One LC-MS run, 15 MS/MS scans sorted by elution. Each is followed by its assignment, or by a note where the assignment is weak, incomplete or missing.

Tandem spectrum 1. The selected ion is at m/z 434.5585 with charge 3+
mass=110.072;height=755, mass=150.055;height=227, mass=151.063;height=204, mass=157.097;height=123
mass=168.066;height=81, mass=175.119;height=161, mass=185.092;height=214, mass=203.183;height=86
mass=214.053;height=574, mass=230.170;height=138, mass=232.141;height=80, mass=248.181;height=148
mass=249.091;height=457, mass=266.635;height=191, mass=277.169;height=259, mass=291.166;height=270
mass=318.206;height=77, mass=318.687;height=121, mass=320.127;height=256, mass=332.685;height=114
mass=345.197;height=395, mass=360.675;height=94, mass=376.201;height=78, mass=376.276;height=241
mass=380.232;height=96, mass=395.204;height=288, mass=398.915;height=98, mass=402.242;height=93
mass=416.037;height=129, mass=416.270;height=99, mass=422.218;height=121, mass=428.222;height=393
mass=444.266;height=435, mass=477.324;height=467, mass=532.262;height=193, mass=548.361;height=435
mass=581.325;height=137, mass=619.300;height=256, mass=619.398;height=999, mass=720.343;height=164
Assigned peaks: 175.119 y1, 232.141 y2, 395.204 y3, 532.262 y4, 266.635 y4 2+, 619.300 y5, 720.343 y6, 360.675 y6 2+, 345.197 b1, 444.266 b2, 581.325 b3, 291.166 b3 2+, 332.685 b4-H2O 2+, 376.201 b5-H2O 2+, 416.270 a2, 428.222 precursor-H2O 3+, 110.072 H immonium, 230.170 whole tag
Shortlist:
* (tmt)-DVHTSHYGR selected as M+1, firm
Cleavages seen: 8 of 8; From protein: DNA-directed RNA polymerase subunit beta (rpoB, A0ABX6NLD5); Species: Oceanidesulfovibrio marinus

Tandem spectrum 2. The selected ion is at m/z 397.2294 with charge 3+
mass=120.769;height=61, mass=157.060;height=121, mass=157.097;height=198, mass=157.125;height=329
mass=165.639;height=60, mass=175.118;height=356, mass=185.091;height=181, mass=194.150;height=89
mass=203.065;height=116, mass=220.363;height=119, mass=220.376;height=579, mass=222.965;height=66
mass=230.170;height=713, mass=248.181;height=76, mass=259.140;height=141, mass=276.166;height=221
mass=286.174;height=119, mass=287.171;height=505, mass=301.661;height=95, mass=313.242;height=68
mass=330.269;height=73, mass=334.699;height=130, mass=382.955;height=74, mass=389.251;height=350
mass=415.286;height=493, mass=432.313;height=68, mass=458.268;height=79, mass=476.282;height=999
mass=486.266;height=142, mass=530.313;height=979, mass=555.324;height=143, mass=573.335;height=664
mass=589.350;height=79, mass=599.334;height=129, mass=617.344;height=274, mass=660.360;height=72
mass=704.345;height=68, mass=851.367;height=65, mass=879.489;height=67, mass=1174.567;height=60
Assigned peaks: 175.118 y1, 276.166 y2, 389.251 y3, 476.282 y4, 573.335 y5, 287.171 y5 2+, 660.360 y6, 415.286 b2, 530.313 b3, 617.344 b4, 259.140 y2-NH3, 458.268 y4-H2O, 555.324 y5-H2O, 599.334 b4-H2O, 330.269 a1, 589.350 a4, 157.097 int. SP-CO, 185.091 int. SP, 203.065 int. DS, 230.170 whole tag
Shortlist:
* K(tmt)GDSPSITR, firm
Cleavages seen: 7 of 8; From protein: ATP-dependent Clp protease ATP-binding subunit ClpX (clpX, A0A6P1ZF81); Species: Oceanidesulfovibrio marinus

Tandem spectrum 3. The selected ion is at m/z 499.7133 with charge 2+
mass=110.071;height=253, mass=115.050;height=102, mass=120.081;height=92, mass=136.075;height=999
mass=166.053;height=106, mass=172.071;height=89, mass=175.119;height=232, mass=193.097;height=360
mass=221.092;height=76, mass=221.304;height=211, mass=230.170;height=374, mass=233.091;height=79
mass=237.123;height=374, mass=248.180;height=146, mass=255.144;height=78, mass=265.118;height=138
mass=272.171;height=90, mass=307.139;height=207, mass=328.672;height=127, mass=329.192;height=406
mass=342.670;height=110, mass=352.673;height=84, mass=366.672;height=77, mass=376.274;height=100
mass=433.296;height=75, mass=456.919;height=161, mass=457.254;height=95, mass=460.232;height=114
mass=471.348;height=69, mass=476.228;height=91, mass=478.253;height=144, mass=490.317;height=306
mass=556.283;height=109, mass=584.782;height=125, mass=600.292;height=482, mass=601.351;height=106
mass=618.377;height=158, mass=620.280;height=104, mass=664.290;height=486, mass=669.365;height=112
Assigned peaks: 175.119 y1, 272.171 y2, 329.192 y3, 460.232 y4, 664.290 y6, 115.050 b2, 172.071 b3, 255.144 y2-NH3, 600.292 y6-CH4SO, 136.075 Y immonium
Shortlist:
* GGGYGM(ox)MGPR, fair
* GGGYGMM(ox)GPR, speculative
Too few site-determining ions to place the modification firmly.

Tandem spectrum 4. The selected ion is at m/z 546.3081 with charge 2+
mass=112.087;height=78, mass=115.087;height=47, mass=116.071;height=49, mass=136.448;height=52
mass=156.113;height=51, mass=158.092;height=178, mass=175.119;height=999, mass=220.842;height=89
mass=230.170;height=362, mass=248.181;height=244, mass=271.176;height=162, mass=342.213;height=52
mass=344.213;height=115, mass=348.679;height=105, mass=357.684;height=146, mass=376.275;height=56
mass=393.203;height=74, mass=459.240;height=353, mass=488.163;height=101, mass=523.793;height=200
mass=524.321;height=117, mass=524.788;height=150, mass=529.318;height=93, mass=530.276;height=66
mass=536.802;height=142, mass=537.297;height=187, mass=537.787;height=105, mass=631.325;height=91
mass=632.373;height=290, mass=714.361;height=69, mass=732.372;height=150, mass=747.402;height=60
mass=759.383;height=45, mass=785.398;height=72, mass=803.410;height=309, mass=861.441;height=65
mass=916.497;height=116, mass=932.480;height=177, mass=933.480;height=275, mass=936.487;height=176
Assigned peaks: 175.119 y1, 632.373 y6, 747.402 y7, 344.213 b1, 459.240 b2, 530.276 b3, 631.325 b4, 732.372 b5, 803.410 b6, 916.497 b7, 158.092 y1-NH3, 271.176 y2-NH3, 342.213 y3-NH3, 714.361 b5-H2O, 785.398 b6-H2O, 536.802 precursor-H2O 2+, 537.297 precursor-NH3 2+, 112.087 R-NH3 immonium, 230.170 whole tag
Shortlist:
* (tmt)-NDATTALR selected as M+1, firm
Cleavages seen: 7 of 7

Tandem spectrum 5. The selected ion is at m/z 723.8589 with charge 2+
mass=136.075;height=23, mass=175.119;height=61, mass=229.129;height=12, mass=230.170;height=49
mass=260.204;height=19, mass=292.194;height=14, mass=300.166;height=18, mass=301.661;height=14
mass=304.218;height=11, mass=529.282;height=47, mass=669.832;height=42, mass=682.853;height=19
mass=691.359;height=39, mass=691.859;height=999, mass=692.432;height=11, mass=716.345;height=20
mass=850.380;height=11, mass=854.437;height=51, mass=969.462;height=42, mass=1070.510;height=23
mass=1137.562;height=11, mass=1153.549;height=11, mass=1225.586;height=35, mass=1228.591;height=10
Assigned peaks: 175.119 y1, 854.437 y8, 969.462 y9, 1070.510 y10, 229.129 y2-NH3, 300.166 y3-NH3, 529.282 b3-CH4SO, 850.380 b6-H2O, 1137.562 b9-CH4SO, 691.859 precursor-CH4SO 2+, 136.075 Y immonium, 230.170 whole tag
Shortlist:
* (tmt)-M(ox)TDSSTYVAAR, good
Cleavages seen: 4 of 10; From protein: ABC transporter substrate-binding protein (DQK91_15525, A0A6P1ZGX9); Species: Oceanidesulfovibrio marinus; Termini: one end was not made by the enzyme

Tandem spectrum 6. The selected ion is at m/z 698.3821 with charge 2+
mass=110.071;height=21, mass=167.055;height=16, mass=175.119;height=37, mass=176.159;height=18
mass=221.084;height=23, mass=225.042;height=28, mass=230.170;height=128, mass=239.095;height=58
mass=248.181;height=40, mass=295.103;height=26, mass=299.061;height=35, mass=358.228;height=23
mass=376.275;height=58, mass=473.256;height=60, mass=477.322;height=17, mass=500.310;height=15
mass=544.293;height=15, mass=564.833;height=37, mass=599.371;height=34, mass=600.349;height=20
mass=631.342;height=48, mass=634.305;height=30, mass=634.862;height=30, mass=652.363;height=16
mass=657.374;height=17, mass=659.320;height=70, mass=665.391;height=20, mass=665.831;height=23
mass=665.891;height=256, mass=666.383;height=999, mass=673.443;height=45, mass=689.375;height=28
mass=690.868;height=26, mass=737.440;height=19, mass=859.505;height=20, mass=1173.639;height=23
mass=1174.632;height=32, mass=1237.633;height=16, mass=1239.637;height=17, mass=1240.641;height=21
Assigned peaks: 376.275 y1, 477.322 y2, 737.440 y4, 358.228 b1, 473.256 b2, 544.293 b3, 659.320 b4, 673.443 y4-CH4SO, 859.505 y6-CH4SO, 666.383 precursor-CH4SO 2+, 689.375 precursor-H2O 2+, 230.170 whole tag
Shortlist:
* (tmt)-QN(deam)ADM(ox)LTK(tmt), good
Cleavages seen: 6 of 7; From protein: Pyruvate:ferredoxin oxidoreductase (nifJ, A0ABX6NC80); Species: Oceanidesulfovibrio marinus

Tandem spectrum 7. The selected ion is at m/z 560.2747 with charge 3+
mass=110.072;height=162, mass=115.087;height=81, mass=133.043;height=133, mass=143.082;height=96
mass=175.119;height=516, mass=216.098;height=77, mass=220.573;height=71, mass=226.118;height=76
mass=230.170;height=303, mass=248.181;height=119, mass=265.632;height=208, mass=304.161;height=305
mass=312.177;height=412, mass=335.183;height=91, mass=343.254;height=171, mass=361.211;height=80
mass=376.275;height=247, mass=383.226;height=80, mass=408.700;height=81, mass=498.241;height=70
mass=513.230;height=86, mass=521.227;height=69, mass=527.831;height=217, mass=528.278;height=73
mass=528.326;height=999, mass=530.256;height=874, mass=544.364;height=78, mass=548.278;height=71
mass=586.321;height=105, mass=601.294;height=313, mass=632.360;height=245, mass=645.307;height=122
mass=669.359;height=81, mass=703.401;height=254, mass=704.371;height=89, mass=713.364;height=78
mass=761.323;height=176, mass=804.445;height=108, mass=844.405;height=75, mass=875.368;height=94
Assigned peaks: 175.119 y1, 312.177 y2, 498.241 y4, 645.307 y5, 844.405 y7, 361.211 b1, 586.321 b4, 669.359 b5-H2O, 226.118 int. PGA, 110.072 H immonium, 230.170 whole tag
Shortlist:
* (tmt)-MPGATM(ox)AQFADHR selected as M+1, firm
Cleavages seen: 7 of 12

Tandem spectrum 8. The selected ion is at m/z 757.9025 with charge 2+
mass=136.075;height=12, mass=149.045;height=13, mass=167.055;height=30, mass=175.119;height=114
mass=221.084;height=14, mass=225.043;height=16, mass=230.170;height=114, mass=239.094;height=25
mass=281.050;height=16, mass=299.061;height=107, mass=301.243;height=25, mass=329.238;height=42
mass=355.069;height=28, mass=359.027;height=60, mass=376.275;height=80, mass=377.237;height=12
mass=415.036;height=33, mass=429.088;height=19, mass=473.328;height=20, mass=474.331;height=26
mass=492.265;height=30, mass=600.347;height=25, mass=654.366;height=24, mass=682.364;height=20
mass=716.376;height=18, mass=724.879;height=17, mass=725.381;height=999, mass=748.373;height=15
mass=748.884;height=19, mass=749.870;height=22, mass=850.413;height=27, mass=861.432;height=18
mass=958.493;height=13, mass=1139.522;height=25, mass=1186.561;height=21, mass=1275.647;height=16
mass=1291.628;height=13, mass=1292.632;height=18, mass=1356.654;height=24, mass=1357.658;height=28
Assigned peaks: none made
Shortlist: not identified

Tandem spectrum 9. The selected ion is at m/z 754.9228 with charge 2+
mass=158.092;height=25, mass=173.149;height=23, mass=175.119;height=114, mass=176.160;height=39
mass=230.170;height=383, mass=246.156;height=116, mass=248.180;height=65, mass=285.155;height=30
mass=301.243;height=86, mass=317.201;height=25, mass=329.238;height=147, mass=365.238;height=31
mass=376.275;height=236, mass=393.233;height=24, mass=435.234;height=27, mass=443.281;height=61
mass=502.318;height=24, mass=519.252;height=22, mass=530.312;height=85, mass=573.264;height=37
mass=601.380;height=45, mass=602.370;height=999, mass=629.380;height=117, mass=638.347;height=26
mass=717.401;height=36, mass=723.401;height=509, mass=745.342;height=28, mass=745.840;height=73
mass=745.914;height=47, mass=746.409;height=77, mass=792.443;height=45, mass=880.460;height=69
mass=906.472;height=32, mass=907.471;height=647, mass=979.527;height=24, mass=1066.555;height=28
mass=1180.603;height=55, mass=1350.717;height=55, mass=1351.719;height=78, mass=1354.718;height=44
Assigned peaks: 376.275 y1, 602.370 y3, 717.401 y4, 880.460 y5, 979.527 y6, 1066.555 y7, 1180.603 y8, 329.238 b1, 443.281 b2, 530.312 b3, 629.380 b4, 792.443 b5, 907.471 b6, 301.243 a1, 502.318 a3, 745.914 precursor-H2O 2+, 746.409 precursor-NH3 2+, 230.170 whole tag
Shortlist:
* (tmt)-VNSVYDPEK(tmt), firm
Cleavages seen: 7 of 8; From protein: Adenylyl-sulfate reductase subunit alpha (DQK91_00230, A0A6P1ZPA3); Species: Oceanidesulfovibrio marinus; Termini: one end was not made by the enzyme

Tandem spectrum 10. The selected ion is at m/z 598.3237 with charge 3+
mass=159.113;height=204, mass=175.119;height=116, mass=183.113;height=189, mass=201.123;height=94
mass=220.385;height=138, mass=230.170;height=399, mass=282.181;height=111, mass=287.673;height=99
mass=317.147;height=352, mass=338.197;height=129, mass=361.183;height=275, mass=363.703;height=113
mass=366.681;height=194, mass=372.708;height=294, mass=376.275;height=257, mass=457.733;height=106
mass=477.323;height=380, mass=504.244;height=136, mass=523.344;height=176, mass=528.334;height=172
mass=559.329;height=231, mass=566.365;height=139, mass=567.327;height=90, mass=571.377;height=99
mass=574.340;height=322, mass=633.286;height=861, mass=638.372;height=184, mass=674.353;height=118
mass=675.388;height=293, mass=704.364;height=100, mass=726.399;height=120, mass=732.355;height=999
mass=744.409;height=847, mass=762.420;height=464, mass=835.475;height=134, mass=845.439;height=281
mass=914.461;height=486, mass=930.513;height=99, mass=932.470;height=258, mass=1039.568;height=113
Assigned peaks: 376.275 y1, 477.323 y2, 574.340 y3, 287.673 y3 2+, 675.388 y4, 338.197 y4 2+, 762.420 y5, 504.244 b2, 633.286 b3, 732.355 b4, 845.439 b5, 932.470 b6, 744.409 y5-H2O, 372.708 y5-H2O 2+, 930.513 y7-H2O, 914.461 b6-H2O, 704.364 a4, 183.113 int. LS-H2O, 201.123 int. LS, 230.170 whole tag
Shortlist:
* (tmt)-NC(cam)EVLSVSTD(-h2o)TK(tmt), fair
* (tmt)-NC(cam)EVLSVST(-h2o)DTK(tmt), speculative
Too few site-determining ions to place the modification firmly.
From protein: Alkyl hydroperoxide reductase C (DQK91_12665, A0A6P1ZEE0); Species: Oceanidesulfovibrio marinus

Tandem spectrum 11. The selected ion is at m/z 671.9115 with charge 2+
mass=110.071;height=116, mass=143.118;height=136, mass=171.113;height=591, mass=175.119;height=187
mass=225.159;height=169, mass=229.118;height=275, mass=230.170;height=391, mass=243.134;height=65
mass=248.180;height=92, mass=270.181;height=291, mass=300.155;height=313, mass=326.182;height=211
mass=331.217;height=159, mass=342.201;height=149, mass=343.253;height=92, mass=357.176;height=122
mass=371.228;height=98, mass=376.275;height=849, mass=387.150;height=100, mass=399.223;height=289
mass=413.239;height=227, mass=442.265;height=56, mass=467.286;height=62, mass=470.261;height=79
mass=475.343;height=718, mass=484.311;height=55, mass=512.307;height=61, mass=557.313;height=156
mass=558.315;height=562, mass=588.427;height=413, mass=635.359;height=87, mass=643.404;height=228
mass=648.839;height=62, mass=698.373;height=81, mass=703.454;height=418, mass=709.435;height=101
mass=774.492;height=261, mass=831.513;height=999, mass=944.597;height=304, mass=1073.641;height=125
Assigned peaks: 376.275 y1, 475.343 y2, 588.427 y3, 703.454 y4, 774.492 y5, 831.513 y6, 944.597 y7, 1073.641 y8, 171.113 b2, 270.181 b3, 399.223 b4, 512.307 b5, 143.118 a2, 371.228 a4, 484.311 a5, 229.118 int. VE, 243.134 int. EL, 300.155 int. AVE, 342.201 int. VEL, 357.176 int. LGAD, 413.239 int. AVEL, 230.170 whole tag
Shortlist:
* VAVELGADIVK(tmt), firm
Cleavages seen: 9 of 10; From protein: 2-amino-3,7-dideoxy-D-threo-hept-6-ulosonate synthase (DQK91_05055, A0A6P1ZNY8); Species: Oceanidesulfovibrio marinus

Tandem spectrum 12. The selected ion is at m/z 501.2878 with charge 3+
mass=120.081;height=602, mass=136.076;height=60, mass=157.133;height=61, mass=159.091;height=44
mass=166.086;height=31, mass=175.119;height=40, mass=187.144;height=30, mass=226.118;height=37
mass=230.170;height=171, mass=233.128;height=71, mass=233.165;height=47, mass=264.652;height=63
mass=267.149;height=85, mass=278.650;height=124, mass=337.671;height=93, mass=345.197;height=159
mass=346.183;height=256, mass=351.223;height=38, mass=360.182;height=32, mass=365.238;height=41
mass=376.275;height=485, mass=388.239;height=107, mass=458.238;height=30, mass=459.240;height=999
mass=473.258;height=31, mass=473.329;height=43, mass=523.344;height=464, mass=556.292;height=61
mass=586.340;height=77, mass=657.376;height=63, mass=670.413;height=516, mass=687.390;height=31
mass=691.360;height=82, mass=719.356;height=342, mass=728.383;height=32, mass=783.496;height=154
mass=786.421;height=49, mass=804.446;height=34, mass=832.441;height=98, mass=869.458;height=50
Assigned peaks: 376.275 y1, 523.344 y2, 670.413 y3, 783.496 y4, 345.197 b1, 459.240 b2, 556.292 b3, 719.356 b4, 832.441 b5, 691.360 a4, 804.446 a5, 120.081 F immonium, 136.076 Y immonium, 230.170 whole tag
Shortlist:
* (tmt)-N(deam)NPYIFFK(tmt), firm
Cleavages seen: 7 of 7; From protein: Dissimilatory-type sulfite reductase subunit alpha (dsrA, A0A6P1ZMT0); Species: Oceanidesulfovibrio marinus

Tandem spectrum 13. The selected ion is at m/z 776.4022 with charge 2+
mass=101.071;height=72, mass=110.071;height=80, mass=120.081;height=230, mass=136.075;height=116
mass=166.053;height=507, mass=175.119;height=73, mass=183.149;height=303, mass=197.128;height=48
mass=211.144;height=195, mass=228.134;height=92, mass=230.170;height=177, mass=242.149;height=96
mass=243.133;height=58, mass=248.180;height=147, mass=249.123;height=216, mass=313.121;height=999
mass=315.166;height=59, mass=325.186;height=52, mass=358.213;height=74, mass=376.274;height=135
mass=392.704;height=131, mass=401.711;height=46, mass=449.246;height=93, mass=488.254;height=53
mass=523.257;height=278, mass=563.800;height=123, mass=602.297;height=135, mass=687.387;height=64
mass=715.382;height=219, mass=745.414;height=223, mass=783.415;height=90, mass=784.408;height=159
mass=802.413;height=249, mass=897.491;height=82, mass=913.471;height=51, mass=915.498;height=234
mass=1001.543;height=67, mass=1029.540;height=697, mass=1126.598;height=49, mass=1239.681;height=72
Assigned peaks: 166.053 y1, 313.121 y2, 523.257 y4, 488.254 b2, 602.297 b3, 715.382 b4, 802.413 b5, 915.498 b6, 1029.540 b7, 1126.598 b8, 1239.681 b9, 249.123 y2-CH4SO, 784.408 b5-H2O, 897.491 b6-H2O, 687.387 a4, 1001.543 a7, 183.149 int. PI-CO, 211.144 int. PI, 228.134 int. NI, 315.166 int. NIS, 325.186 int. LNP, 358.213 int. PIF, 120.081 F immonium, 230.170 whole tag
Shortlist:
* (tmt)-EENISLNPIFM(ox), firm
Cleavages seen: 9 of 10; From protein: DNA-directed RNA polymerase subunit beta' (rpoC, A0A6P1ZI03); Species: Oceanidesulfovibrio marinus; Termini: one end was not made by the enzyme

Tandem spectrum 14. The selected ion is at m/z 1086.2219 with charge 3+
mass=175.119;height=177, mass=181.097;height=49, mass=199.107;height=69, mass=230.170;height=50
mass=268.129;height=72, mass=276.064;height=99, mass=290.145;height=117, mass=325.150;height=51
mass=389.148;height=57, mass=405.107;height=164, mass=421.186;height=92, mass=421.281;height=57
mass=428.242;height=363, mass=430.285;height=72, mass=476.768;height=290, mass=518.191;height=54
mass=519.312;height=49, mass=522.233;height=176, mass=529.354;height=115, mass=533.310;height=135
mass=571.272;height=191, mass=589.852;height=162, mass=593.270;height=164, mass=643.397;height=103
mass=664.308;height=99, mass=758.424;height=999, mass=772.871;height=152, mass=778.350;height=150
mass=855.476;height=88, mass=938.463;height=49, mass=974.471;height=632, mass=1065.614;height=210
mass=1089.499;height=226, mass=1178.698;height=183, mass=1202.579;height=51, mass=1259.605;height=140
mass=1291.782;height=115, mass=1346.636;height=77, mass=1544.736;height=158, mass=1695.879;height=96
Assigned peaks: 175.119 y1, 290.145 y2, 421.186 y3, 522.233 y4, 593.270 y5, 664.308 y6, 778.350 y7, 974.471 y9, 1089.499 y10, 1202.579 y11, 1259.605 y12, 1346.636 y13, 430.285 b2, 529.354 b3, 643.397 b4, 758.424 b5, 855.476 b6, 1065.614 b8, 1178.698 b9, 1291.782 b10, 1695.879 b13, 276.064 int. C(cam)D, 389.148 int. LC(cam)D, 405.107 int. C(cam)DE, 421.281 int. PPLL, 518.191 int. LC(cam)DE, 230.170 whole tag
Shortlist:
* (tmt)-SIVNDPPLLLC(cam)DEP(ox)TSGLDPVNAATMDR selected as M+1, good
Cleavages seen: 21 of 27; From protein: ABC transporter ATP-binding protein (DQK91_08290, A0A6P1ZIR2); Species: Oceanidesulfovibrio marinus

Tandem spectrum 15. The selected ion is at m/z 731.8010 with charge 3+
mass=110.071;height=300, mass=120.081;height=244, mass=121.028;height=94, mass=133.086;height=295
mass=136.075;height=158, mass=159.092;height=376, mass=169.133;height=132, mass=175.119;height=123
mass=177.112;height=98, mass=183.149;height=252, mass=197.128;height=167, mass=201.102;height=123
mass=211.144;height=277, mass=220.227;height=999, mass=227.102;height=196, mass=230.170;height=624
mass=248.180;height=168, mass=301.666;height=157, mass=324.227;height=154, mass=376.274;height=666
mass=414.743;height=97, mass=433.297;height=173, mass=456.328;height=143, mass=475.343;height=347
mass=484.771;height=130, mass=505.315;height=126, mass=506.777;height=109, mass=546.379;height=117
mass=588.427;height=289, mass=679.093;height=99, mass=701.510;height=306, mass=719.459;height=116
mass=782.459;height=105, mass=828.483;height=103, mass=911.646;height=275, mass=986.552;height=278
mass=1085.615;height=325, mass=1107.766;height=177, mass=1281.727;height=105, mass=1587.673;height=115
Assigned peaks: 376.274 y1, 475.343 y2, 588.427 y3, 701.510 y4, 911.646 y6, 456.328 y6 2+, 1107.766 y8, 828.483 b5, 986.552 b7, 1085.615 b8, 1281.727 b10, 324.227 int. PIL, 159.092 W immonium, 230.170 whole tag
Shortlist:
* (tmt)-LIEGWTGVPVPILLVK(tmt) selected as M+1, firm
Cleavages seen: 8 of 15

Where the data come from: The sample comes from Oceanidesulfovibrio marinus. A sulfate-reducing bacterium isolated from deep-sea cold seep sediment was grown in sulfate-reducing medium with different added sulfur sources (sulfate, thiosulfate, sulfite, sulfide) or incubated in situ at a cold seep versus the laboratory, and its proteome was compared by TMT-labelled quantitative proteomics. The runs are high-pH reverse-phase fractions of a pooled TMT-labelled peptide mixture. Enzyme: trypsin. Run on Q Exactive Plus, fragmented with HCD.